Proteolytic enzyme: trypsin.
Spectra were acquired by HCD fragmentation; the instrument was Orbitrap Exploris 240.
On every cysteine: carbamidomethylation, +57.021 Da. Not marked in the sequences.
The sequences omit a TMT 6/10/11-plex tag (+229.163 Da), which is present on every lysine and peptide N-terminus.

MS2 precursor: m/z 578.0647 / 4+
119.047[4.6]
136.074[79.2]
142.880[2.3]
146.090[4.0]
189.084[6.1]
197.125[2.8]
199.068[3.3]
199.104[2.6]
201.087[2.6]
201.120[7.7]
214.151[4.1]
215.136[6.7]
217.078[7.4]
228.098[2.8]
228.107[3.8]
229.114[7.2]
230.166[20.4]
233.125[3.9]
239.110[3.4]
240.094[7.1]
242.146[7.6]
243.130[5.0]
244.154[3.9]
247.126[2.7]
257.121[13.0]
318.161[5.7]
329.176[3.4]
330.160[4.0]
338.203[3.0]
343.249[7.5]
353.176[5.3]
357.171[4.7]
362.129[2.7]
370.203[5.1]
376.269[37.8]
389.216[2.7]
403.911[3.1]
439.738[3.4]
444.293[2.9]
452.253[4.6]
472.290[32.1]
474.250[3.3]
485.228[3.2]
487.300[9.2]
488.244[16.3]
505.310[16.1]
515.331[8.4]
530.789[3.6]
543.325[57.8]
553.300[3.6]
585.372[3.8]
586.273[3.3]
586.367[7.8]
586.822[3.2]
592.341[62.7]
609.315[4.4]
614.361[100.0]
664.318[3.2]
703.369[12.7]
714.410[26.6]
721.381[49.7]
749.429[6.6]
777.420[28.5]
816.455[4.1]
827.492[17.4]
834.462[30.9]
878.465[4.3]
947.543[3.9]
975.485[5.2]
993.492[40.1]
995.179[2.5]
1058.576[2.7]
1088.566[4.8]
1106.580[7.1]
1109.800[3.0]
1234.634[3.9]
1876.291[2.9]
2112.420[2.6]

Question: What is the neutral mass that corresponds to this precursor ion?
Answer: 2308.230 Da, where the mass equals 4 times (m/z − 1.00728).

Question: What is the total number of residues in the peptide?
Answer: It contains 16 residues.

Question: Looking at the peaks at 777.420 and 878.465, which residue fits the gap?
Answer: Observed difference: 101.045. Matching residue: threonine (T). Residue mass: 101.048.

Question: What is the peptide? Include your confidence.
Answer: LEAAYTDLQQILESEK
Match confidence: 0.99

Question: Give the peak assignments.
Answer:
mz,ion
136.074,immonium Y
189.084,int TD-CO
199.068,int TD-H2O
201.120,int DL-CO
214.151,int LQ-CO
215.136,int LE-CO
217.078,int TD
229.114,int DL
230.166,whole tag
242.146,int LQ
243.130,int LE
244.154,y2-H2O++
257.121,int QQ
330.160,int TDL
343.249,b1+
357.171,int DLQ
370.203,int LQQ
376.269,y1+
444.293,a2+
472.290,b2+
485.228,int DLQQ
487.300,y2-H2O+
505.310,y2+
515.331,a3+
543.325,b3+
586.367,a4+
592.341,y3+
614.361,b4+
703.369,y4-H2O+
721.381,y4+
749.429,a5+
777.420,b5+
816.455,y5-H2O+
834.462,y5+
878.465,b6+
947.543,y6+
975.485,b7-H2O+
993.492,b7+
1058.576,y7-NH3+
1088.566,b8-H2O+
1106.580,b8+
1234.634,b9+

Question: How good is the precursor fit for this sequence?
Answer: The calculated value is m/z 578.0715, and the resulting error is -11.7 ppm.